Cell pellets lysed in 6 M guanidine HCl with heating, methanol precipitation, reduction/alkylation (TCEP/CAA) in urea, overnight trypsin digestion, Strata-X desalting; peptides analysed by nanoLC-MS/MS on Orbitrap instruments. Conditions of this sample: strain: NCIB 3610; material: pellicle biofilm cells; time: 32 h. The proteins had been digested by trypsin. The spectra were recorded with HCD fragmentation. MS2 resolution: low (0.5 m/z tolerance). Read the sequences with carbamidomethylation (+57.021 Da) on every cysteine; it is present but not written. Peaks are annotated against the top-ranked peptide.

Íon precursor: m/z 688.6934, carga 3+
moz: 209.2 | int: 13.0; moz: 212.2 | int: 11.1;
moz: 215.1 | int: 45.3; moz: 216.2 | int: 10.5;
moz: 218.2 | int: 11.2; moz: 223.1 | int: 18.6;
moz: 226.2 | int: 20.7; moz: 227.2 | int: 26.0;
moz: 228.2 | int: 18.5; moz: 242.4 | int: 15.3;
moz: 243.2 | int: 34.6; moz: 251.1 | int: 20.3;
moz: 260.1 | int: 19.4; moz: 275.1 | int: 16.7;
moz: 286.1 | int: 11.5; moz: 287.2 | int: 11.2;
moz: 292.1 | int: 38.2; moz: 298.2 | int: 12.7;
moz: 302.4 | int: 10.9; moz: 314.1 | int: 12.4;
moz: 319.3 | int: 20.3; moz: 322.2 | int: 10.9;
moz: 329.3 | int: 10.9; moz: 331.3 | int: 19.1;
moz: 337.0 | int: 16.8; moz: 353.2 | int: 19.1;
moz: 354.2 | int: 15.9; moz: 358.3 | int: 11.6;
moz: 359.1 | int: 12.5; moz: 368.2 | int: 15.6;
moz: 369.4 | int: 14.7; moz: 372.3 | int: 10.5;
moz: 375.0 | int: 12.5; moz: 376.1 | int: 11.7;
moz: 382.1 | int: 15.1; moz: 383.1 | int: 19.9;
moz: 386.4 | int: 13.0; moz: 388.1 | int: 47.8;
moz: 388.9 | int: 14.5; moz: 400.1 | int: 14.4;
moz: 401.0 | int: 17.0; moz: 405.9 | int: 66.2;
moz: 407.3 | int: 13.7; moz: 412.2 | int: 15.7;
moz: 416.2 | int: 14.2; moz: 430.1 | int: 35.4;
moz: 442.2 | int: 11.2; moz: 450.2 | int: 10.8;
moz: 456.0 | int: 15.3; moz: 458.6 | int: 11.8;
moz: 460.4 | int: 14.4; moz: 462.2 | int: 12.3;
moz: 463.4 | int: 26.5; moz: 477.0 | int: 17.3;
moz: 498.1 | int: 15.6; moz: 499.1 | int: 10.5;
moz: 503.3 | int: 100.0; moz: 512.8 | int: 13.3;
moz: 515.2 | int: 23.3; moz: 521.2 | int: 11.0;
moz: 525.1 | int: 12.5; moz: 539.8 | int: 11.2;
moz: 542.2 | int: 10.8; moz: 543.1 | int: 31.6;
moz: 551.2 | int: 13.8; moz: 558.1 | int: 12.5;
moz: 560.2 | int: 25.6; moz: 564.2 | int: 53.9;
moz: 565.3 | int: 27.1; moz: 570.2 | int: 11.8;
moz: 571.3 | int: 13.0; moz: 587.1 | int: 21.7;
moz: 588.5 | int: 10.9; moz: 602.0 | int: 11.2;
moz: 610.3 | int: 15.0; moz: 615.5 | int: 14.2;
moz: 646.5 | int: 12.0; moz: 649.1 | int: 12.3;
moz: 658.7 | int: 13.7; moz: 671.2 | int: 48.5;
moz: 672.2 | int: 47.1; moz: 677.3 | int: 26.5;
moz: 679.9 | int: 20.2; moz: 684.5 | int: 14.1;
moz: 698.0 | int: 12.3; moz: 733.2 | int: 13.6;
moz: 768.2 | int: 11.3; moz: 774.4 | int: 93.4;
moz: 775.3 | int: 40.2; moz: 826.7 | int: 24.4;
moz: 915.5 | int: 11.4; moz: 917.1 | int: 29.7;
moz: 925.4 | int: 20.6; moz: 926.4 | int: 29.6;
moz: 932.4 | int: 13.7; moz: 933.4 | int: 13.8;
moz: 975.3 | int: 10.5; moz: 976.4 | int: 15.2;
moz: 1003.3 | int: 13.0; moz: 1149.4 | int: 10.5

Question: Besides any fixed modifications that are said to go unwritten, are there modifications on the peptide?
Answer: None.

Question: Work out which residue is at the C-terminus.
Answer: That is lysine (K).

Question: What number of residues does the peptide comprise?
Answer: It has 20 residues.

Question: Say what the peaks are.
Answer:
- y2, 218.2
- y6, 564.2
- y7, 677.3
- y8, 774.4
- y10, 932.4
- y13 2+, 610.3
- y14 2+, 658.7
- y18 2+, 925.4
- b2, 215.1
- y6 13C, 565.3
- y8 13C, 775.3

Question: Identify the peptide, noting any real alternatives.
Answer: TIYQNKPESAGTPISASTAK
Probability: 99%

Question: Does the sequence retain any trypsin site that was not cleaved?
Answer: Missed sites: 0.

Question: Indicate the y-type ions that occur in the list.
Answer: y2, y6, y7, y8, y10, y13, y14 and y18.

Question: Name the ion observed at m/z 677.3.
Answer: The m/z 677.3 peak is y7, meaning the last 7 residues (ISASTAK), charge 1+.

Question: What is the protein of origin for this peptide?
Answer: Penicillin-binding protein 2B (pbpB, Q07868), residues 461 to 480; it is shared, with other genes numbering 1.